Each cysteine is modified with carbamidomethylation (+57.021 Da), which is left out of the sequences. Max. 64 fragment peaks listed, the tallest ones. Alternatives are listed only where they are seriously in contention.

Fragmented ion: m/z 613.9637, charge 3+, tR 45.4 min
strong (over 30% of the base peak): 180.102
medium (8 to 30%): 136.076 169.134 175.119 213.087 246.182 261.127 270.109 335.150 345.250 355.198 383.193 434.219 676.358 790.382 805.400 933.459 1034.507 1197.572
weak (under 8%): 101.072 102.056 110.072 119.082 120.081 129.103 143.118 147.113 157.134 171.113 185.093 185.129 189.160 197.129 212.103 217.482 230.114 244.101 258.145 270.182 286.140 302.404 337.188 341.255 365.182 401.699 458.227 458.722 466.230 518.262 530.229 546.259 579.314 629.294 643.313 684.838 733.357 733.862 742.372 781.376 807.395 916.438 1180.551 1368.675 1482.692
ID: IM(+15.99)PDGLYTQEK(+114.04)VCR - secure, 99%
Calculated monoisotopic mass: 1838.8655 Da
Precursor mass error: +2.0 ppm
Backbone bonds with an ion: 11 of 13
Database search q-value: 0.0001
From protein: Zinc finger SWIM domain-containing protein 6 (ZSWIM6, Q9HCJ5)
Protein positions: 704-717
Measured neutral mass: 1838.869 Da
Order taken from the database: I1-M2, D4-G5
Interpreted peaks:
- y1, 175.12
- y2, 335.15
- y3, 434.22
- y4, 676.36
- y5, 805.40
- y6, 933.46
- y7, 1034.51
- y8, 1197.57
- y11, 1482.69
- y12++, 790.38
- b2, 261.13
- b5, 530.23
- b6, 643.31
- y6-NH3, 916.44
- y6-H2O++, 458.23
- y6-NH3++, 458.72
- y8-NH3, 1180.55
- y12-H2O++, 781.38
- b2-CH4SO, 197.13
- b5-CH4SO, 466.23
- b6-CH4SO, 579.31
- internal PDG, 270.11
- internal DGL, 286.14
- internal PDGL, 383.19
- internal PDGLY, 546.26
- imm(Q), 101.07
- imm(E), 102.06
- imm(Y), 136.08

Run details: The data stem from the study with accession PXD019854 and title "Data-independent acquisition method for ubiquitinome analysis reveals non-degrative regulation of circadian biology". This one is from Homo sapiens. Sample details: strain: U2OS; material: cells; treatment: MG132 (proteasome inhibitor); dose: 10 µM; time: 4 h; medium: DMEM with 10% fetal bovine serum; extract: diGly (K-ε-GG) antibody enrichment; fraction: pool P1. Peptides were generated by digestion with trypsin. Instrument: Q Exactive; fragmentation: HCD.